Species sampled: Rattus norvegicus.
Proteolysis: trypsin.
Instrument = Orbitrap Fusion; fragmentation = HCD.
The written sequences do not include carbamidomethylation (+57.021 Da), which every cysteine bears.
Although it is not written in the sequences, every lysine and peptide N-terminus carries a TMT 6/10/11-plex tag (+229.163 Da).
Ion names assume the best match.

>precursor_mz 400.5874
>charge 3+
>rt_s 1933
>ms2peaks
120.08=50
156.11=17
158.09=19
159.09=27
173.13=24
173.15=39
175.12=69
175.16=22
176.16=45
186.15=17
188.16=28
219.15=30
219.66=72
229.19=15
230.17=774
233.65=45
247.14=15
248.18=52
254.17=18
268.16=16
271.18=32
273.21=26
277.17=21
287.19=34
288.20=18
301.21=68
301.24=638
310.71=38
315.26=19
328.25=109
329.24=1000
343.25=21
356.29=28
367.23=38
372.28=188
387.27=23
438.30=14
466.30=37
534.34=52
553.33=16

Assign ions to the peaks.
175.12 = y1, 288.20 = y2, 387.27 = y3, 534.34 = y4, 329.24 = b1, 466.30 = b2, 233.65 = b2++, 553.33 = b3, 277.17 = b3++, 158.09 = y1-NH3, 271.18 = y2-NH3, 268.16 = b3-H2O++, 301.24 = a1, 438.30 = a2, 219.15 = int(FV-CO), 247.14 = int(FV), 120.08 = imm F, 230.17 = tag ion

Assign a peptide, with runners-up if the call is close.
VHSIFVLR (prob. 99%)

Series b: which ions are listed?
b1, b2 and b3.